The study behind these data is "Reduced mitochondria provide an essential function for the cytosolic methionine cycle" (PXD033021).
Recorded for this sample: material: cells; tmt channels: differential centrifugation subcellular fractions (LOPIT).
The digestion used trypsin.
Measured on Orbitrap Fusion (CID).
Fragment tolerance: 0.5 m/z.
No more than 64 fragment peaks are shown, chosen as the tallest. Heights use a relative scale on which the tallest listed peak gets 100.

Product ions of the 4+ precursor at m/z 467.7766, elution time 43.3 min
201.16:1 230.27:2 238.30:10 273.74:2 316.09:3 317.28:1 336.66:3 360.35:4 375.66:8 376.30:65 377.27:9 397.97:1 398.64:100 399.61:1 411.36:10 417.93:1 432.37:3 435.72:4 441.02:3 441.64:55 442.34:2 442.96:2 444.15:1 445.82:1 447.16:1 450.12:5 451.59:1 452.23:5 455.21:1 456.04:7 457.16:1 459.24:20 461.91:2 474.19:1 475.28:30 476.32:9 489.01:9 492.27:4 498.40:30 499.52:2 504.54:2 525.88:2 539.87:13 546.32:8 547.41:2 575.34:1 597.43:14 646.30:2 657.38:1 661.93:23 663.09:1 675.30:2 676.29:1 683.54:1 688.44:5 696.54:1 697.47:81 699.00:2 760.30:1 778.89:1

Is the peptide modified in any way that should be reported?
Yes; a TMT 6/10/11-plex tag on the N-terminus, a TMT 6/10/11-plex tag on K1 and a TMT 6/10/11-plex tag on K11.

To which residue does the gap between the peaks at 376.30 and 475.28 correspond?
With a residue mass of 99.07, valine (V) matches the gap of 98.98.

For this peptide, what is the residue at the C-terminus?
Lysine (K).

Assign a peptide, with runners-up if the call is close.
[TMT6plex]-K[TMT6plex]PHEGADEAVK[TMT6plex] - confident, 99%

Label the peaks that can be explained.
y2++ = 238.30; y1+ = 376.30; y1+ 13C = 377.27; b7+++ = 398.64; b3++ = 411.36; b8+++ = 441.64; y2+ = 475.28; y2+ 13C = 476.32; b10+++ = 498.40; b5++ = 504.54; b6++ = 539.87; y3+ = 546.32; y3+ 13C = 547.41; b7++ = 597.43; b8++ = 661.93; y4+ = 675.30; y4+ 13C = 676.29; b9-H2O++ = 688.44; b9++ = 697.47

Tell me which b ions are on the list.
b3, b5, b6, b7, b8, b9 and b10.